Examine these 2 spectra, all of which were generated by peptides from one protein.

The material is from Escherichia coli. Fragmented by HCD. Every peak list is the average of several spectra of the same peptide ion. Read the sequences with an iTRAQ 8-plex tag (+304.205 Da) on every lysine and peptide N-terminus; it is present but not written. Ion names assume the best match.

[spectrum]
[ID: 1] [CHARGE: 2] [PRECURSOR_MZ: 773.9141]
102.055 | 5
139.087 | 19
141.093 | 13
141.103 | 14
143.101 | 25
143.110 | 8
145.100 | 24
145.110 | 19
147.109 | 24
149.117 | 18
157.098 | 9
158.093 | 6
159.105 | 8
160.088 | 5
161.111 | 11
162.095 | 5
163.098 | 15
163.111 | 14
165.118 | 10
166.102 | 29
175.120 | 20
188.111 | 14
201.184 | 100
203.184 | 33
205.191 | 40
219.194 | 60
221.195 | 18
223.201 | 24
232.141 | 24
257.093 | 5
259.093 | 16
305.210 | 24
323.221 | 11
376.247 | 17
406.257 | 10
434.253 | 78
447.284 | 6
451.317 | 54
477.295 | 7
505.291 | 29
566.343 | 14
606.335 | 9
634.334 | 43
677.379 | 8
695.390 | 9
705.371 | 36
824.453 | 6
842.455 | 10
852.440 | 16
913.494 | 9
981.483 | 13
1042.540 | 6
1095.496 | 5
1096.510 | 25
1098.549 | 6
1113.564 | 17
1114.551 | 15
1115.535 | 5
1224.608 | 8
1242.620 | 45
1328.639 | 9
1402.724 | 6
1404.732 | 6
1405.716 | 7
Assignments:
m/z 102.055: Imm-E
m/z 305.210: cleaved tag
m/z 406.257: a1
m/z 434.253: b1
m/z 451.317: y1
m/z 477.295: a2
m/z 505.291: b2
m/z 566.343: y2
m/z 606.335: a3
m/z 634.334: b3
m/z 677.379: y3-H2O
m/z 695.390: y3
m/z 705.371: b4
m/z 824.453: y4-H2O
m/z 842.455: y4
m/z 852.440: b5
m/z 913.494: y5
m/z 981.483: b6
m/z 1042.540: y6
m/z 1096.510: b7
m/z 1113.564: y7
m/z 1114.551: y7 M+1
First choice: EAEAFEDK - 99%

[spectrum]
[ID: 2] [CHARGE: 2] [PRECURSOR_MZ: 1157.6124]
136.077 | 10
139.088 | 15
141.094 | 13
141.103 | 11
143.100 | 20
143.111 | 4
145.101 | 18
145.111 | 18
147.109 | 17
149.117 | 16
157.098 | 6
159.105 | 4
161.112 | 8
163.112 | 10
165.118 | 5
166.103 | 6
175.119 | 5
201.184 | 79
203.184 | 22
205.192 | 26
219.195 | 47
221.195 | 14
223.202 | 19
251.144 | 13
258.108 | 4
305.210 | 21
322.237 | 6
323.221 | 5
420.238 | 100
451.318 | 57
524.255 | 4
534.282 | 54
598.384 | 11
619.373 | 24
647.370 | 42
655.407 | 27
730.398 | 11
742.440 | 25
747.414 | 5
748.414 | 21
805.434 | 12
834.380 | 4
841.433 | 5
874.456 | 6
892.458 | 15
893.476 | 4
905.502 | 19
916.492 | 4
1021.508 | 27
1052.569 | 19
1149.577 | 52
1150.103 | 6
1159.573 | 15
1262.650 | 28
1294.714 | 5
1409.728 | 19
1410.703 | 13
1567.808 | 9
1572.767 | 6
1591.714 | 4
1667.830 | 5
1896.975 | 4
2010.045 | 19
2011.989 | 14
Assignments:
m/z 136.077: Imm-Y
m/z 258.108: internal EQ
m/z 305.210: cleaved tag
m/z 420.238: b1
m/z 451.318: y1
m/z 534.282: b2
m/z 598.384: y2
m/z 619.373: a3
m/z 647.370: b3
m/z 655.407: y3
m/z 730.398: b4-H2O
m/z 742.440: y4
m/z 748.414: b4
m/z 805.434: b5
m/z 874.456: b6-H2O
m/z 892.458: b6
m/z 893.476: b6 M+1
m/z 905.502: y5
m/z 1021.508: b7
m/z 1052.569: y6
m/z 1149.577: b8
m/z 1262.650: b9
m/z 1409.728: b10
m/z 1572.767: b11
First choice: DNLTGSEQIFYSGFK - 99%

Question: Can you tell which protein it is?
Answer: Tol-Pal system protein TolQ (tolQ, P0ABU9).

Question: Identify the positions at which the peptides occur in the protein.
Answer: EAEAFEDK (48-55), DNLTGSEQIFYSGFK (74-88).

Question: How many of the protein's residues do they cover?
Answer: A total of 23 of 230 residues (10%).